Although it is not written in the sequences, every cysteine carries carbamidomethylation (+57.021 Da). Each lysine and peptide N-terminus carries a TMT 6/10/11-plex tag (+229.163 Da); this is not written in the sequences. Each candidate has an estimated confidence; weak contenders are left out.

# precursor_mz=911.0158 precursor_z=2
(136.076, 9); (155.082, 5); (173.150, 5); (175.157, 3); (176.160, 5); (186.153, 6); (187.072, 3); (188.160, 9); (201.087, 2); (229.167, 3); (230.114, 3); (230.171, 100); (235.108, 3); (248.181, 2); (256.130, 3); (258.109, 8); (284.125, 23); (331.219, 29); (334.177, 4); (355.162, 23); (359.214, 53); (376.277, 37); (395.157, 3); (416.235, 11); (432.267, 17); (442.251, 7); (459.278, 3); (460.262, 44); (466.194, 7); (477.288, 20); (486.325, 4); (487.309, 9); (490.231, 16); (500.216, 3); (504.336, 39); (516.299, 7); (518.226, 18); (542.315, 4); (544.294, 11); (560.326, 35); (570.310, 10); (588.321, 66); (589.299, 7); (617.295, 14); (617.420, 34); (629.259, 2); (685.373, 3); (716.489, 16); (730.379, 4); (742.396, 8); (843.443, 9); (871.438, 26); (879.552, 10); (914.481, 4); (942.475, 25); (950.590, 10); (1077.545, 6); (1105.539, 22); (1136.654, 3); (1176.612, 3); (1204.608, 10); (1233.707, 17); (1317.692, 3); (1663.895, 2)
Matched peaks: y1 at 376.28, y2 at 504.34, y3 at 617.42, y4 at 716.49, y5 at 879.55, y6 at 950.59, y8 at 1136.65, y9 at 1233.71, b1 at 359.21, b2 at 460.26, b3 at 588.32, b4 at 685.37, b5 at 742.40, b6 at 871.44, b7 at 942.48, b8 at 1105.54, b9 at 1204.61, b10 at 1317.69, y2-H2O at 486.33, y2-NH3 at 487.31, b2-H2O at 442.25, b3-H2O at 570.31, a1 at 331.22, a2 at 432.27, a3 at 560.33, a6 at 843.44, a7 at 914.48, a8 at 1077.55, a9 at 1176.61, internal PG at 155.08, internal GE at 187.07, internal EA at 201.09, internal TQ at 230.11, internal AY at 235.11, internal GEA at 258.11, internal PGE at 284.13, internal AYV at 334.18, internal PGEA at 355.16, internal PGEAY at 518.23, internal PGEAYV at 617.30, Imm-Y at 136.08, cleaved tag at 230.17
Candidates: {"ETQPGEAYVIQK": 0.99}
Modified residues: only the fixed ones | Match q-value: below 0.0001 | Protein: Microtubule-associated protein 1B (Map1b, P14873) | Residues: 866-877 | Organism: Mus musculus | Measured neutral mass: 1820.017 Da

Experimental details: Sample organism: Mus musculus. Sample details: material: spinal cord, Triton X-100 insoluble fraction; extract: 0.5% Triton X-100 insoluble fraction. For digestion, trypsin was used. The spectra were recorded on Orbitrap Fusion Lumos.